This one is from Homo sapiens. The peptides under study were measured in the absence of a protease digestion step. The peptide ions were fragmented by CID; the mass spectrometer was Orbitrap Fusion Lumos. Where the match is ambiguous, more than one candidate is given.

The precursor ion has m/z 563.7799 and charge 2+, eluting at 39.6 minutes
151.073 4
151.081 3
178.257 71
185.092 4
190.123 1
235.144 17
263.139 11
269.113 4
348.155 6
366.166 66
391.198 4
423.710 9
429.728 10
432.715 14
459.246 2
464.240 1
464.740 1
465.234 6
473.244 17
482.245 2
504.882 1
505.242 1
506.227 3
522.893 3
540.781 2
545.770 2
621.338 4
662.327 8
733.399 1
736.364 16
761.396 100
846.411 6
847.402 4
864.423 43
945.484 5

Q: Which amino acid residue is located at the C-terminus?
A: Tyrosine, written Y.

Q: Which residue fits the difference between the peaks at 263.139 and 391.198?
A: The spacing of 128.059 matches glutamine (Q), whose residue mass is 128.059.

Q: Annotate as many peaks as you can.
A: 761.40 = b6; 366.17 = y3; 864.42 = y7; 235.14 = a2; 473.24 = b8^2+; 736.36 = y6; 432.72 = y7^2+; 263.14 = b2; 429.73 = b7^2+; 423.71 = y7-18^2+; 662.33 = b5; 465.23 = y4; 348.16 = y3-18; 846.41 = y7-18; 945.48 = b8; 391.20 = b3; 185.09 = int. PS; 847.40 = y7-17; 621.34 = y5; 269.11 = y2; 506.23 = b4; 482.25 = y8^2+; 464.74 = b8-18^2+ M+1; 464.24 = b8-18^2+; 733.40 = a6

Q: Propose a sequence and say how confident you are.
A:
#1 YVQDRVPSY	very strong

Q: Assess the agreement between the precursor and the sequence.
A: Expected m/z 563.7800; deviation -0.2 ppm.

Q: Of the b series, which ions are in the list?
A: b2, b3, b4, b5, b6, b7 and b8.

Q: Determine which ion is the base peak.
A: The peak at m/z 761.396 belongs to b6, i.e. the first 6 residues (YVQDRV), charge 1+.

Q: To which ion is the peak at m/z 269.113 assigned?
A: The ion observed at m/z 269.113 is y2. It represents the last 2 residues (SY), charge 1+.